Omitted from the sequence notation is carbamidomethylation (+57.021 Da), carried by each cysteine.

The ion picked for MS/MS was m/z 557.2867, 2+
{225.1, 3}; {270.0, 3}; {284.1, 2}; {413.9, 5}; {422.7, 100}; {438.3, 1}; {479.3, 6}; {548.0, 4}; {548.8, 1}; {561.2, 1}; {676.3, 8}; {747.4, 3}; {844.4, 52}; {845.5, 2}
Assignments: [(413.9, "y9-H2O++"), (422.7, "y9++"), (438.3, "b5+"), (479.3, "y10++"), (676.3, "y7+"), (747.4, "y8+"), (844.4, "y9+"), (845.5, "y9+ M+1")]
Leading candidate: VGIPADGTNGGR
Conf.: 0.90
Could also be: none in contention
Modifications: none
Chemical formula: C45H76N16O17
Intensity explained: 92%
Backbone bonds with an ion: 4 of 11
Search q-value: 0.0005
Protein match: Lipoprotein (CLNEO_00350, A0A136WHT5)
Taxon: Anaerotignum neopropionicum
Observed mass: 1112.559 Da

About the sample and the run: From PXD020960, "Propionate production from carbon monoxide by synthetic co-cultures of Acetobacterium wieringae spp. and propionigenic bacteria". Species listed for the study: Acetobacterium wieringae and Anaerotignum neopropionicum DSM 3847. Conditions of this sample: strain: Acetobacterium wieringae strain JM + Anaerotignum neopropionicum DSM 3847; material: cell pellet; treatment: carbon monoxide with 20 mM acetate; medium: basal medium with 1 mM formate, 0.1 g/L yeast extract, 20 mM acetate, CO/N2/CO2 (50:30:20) headspace; time: day 15; extract: SDS lysate, in-gel trypsin digest; fraction: gel slice 3. Digestion was done with trypsin. The mass spectrometer used was LTQ Orbitrap, with CID as the fragmentation method. The fragment scans are low resolution (about ±0.5 m/z).